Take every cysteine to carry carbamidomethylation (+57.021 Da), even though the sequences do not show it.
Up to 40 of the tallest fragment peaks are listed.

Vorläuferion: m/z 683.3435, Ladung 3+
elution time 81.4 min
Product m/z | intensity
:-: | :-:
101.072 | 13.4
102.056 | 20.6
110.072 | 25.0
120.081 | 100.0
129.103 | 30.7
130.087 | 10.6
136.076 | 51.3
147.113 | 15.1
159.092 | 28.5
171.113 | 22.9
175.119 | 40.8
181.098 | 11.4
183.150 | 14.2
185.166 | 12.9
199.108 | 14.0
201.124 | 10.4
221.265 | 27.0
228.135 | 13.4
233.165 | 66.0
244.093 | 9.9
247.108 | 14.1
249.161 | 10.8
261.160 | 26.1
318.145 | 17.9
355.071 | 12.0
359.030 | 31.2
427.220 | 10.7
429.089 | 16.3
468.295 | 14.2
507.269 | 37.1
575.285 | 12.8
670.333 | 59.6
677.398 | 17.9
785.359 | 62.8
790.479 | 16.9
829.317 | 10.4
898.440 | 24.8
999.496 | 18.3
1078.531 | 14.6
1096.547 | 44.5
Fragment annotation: 175.119 y1+, 507.269 y4+, 670.333 y5+, 785.359 y6+, 898.440 y7+, 999.496 y8+, 1096.547 y9+, 261.160 b2+, 1078.531 y9-H2O+, 233.165 a2+, 171.113 internal-PT-CO, 181.098 internal-PT-H2O, 199.108 internal-PT, 228.135 internal-LN, 244.093 internal-NE, 427.220 internal-PTID, 101.072 imm. Q, 102.056 imm. E, 120.081 imm. F, 136.076 imm. Y
Peptide candidates:
* FIYTALNEPTIDYGFQR, 99%
Formula: C96H138N22O28
Monoisotopic mass: 2047.0051 Da
Precursor error: +1.7 ppm
Explained intensity: 66%
Bond coverage: 8 of 16
Observed mass: 2047.009 Da
Stretches of unproven order: F1-I2, Y3-E8, G14-Q16

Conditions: In terms of species, the sample is from Homo sapiens. Digested with trypsin. For these spectra the fragmentation method was HCD.